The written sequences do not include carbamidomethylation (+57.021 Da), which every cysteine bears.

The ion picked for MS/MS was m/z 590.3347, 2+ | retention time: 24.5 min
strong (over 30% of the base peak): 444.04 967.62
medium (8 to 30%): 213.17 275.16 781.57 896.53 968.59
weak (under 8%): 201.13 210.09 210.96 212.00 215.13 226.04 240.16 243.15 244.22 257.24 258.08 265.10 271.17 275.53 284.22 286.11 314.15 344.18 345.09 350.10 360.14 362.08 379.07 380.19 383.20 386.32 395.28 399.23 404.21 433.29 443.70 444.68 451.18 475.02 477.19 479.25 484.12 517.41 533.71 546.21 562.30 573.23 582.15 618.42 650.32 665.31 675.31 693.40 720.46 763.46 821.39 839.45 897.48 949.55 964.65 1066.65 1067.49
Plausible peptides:
#1 LVADYTLEKK | 0.99
Modifications: none; Elemental formula: C54H90N12O17; Theoretical neutral mass: 1178.6547 Da; Mass error: +0.1 ppm; Matched intensity: 47%; Cleavages seen: 8 of 9; From protein: Helicase ARIP4 (RAD54L2, Q9Y4B4); Position in protein: 864-873; Stretches of unproven order: none
Marked peaks: 275.16 -> y2, 404.21 -> y3, 517.41 -> y4, 618.42 -> y5, 781.57 -> y6, 896.53 -> y7, 967.62 -> y8, 1066.65 -> y9, 213.17 -> b2, 284.22 -> b3, 399.23 -> b4, 257.24 -> y2-H2O, 949.55 -> y8-H2O, 897.48 -> y7+i, 968.59 -> y8+i, 1067.49 -> y9+i

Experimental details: The sample was sourced from Homo sapiens. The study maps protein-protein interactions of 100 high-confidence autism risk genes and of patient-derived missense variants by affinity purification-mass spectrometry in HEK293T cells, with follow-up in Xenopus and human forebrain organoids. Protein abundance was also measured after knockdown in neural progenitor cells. Sample details: method: Orbitrap Fusion Lumos, label-free. Protease for the digest: trypsin. Spectra were acquired by HCD fragmentation. Low-resolution MS/MS; allow 0.5 m/z on fragment masses.